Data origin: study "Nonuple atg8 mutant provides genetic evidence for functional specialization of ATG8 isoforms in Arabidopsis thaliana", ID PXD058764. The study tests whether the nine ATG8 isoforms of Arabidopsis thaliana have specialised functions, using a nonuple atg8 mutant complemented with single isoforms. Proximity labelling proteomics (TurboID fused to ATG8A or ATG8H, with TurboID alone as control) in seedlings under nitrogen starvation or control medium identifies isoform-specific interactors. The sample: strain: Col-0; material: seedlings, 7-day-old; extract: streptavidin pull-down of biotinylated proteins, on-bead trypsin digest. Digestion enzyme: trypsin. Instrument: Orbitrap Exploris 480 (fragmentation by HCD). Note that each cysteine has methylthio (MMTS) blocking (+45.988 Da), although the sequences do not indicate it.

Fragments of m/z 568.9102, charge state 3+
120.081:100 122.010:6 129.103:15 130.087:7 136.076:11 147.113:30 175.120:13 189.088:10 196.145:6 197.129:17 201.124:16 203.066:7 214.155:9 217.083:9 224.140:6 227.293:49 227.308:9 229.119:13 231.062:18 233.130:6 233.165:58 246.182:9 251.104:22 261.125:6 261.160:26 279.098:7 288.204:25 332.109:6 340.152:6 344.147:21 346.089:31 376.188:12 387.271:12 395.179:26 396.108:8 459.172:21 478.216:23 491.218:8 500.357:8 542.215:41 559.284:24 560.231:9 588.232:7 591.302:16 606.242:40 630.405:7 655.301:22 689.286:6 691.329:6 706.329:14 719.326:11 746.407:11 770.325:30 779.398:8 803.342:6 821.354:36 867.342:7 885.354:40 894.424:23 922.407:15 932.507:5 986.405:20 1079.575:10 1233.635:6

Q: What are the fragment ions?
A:
ion	m/z
immonium F	120.081
a2	233.165
y4	542.215
b5	606.242
y7	885.354
y7-CH4SO	821.354
internal DDD	346.089
y6	770.325
y1	147.113
b2	261.160
y3	395.179
y4-CH4SO	478.216
y5	655.301
internal LDDD	459.172
internal LDD	344.147
y8	986.405
internal DD	231.062
internal LD-CO	201.124
y5-CH4SO	591.302
y1-H2O	129.103
y8-CH4SO	922.407
y6-CH4SO	706.329
internal LD	229.119
b3	376.188
b6	719.326
internal TD-CO	189.088
internal TD	217.083
y2	246.182
b4	491.218
internal M(ox)CV	396.108
internal DD-CO	203.066
b5-H2O	588.232
y7-H2O	867.342
y1-NH3	130.087
internal TDD	332.109
internal IM(ox)	261.125
a6	691.329

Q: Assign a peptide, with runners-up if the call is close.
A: FLDDDLTDDIM(ox)CVK (confident)

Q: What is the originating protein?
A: Alpha-lactalbumin (LALBA, P00711, Bos taurus), residues 99 to 112.

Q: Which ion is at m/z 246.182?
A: That peak, m/z 246.182, is y2: the last 2 residues (VK), charge 1+.